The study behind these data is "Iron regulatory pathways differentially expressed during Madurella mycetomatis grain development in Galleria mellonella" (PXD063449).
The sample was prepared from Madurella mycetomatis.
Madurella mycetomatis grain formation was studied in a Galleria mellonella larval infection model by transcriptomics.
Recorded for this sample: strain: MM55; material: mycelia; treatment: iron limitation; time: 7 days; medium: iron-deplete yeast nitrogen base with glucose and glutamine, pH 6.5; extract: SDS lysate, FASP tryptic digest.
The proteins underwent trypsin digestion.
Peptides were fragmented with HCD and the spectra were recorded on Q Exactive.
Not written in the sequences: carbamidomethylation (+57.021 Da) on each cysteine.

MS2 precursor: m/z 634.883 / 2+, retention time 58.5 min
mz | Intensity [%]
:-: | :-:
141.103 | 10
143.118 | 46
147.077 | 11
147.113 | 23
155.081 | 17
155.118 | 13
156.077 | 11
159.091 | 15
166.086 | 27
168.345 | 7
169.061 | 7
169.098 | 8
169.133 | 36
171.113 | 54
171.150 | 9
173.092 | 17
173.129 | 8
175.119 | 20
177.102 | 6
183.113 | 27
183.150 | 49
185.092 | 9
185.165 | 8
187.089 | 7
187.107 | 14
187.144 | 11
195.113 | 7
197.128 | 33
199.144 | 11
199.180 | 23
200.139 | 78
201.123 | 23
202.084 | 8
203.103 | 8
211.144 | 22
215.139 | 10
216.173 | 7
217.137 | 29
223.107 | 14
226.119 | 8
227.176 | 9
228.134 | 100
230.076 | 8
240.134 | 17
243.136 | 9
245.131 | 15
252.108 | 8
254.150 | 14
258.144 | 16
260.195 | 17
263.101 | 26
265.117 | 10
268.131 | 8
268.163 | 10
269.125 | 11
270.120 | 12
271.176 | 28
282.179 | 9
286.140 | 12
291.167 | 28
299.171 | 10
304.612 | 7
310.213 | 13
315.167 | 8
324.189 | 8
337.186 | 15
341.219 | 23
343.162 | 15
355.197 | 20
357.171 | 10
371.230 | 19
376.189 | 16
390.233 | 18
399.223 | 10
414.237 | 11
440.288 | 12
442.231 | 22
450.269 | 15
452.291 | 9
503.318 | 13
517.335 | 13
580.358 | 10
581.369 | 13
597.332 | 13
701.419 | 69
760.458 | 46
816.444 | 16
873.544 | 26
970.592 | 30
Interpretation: GLGAPIGSILVGSK [99%]
Modifications: none
Formula: C57H101N15O17
Theoretical neutral mass: 1267.7500 Da
Explained intensity: 38%
Protein match: Low-specificity L-threonine aldolase (MMYC01_201792, A0A175WF55)
Position in protein: 227-240
Neutral mass: 1267.751 Da
Fragment matches: 147.113 is y1 | 291.167 is y3 | 390.233 is y4 | 503.318 is y5 | 760.458 is y8 | 873.544 is y9 | 970.592 is y10 | 171.113 is b2 | 228.134 is b3 | 299.171 is b4 | 143.118 is a2 | 200.139 is a3 | 271.176 is a4 | 226.119 is GAP internal | 240.134 is IGS-H2O internal | 258.144 is IGS internal | 268.163 is PIG internal | 282.179 is API internal | 355.197 is PIGS internal | 371.230 is IGSI internal | 581.369 is PIGSIL internal